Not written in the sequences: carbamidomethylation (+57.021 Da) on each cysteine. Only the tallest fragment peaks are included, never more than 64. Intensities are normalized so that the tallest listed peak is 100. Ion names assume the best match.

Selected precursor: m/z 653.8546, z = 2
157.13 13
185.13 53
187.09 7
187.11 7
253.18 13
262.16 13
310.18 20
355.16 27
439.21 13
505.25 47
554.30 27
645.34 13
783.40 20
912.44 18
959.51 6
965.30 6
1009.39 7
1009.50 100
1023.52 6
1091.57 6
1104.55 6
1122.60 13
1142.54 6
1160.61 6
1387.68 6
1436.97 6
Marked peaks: a2+ 157.13, b2+ 185.13, y2+ 310.18, y8++ 505.25, y4+ 554.30, precursor-NH3++ 645.34, y6+ 783.40, y7+ 912.44, y8+ 1009.50, y9+ 1122.60, b10+ 1160.61
Call: ALLPEQTPFYK
Match probability: 0.99
Calculated monoisotopic mass: 1305.6969 Da | Intensity explained: 72% | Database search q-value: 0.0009 | Measured neutral mass: 1305.695 Da

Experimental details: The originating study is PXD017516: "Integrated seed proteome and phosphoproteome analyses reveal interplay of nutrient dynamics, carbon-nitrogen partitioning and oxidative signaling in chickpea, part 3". Species of origin: Cicer arietinum. The sample: material: seed; extract: TiO2 phosphopeptide enrichment. The enzyme used for digestion was trypsin. MS used: TripleTOF 6600.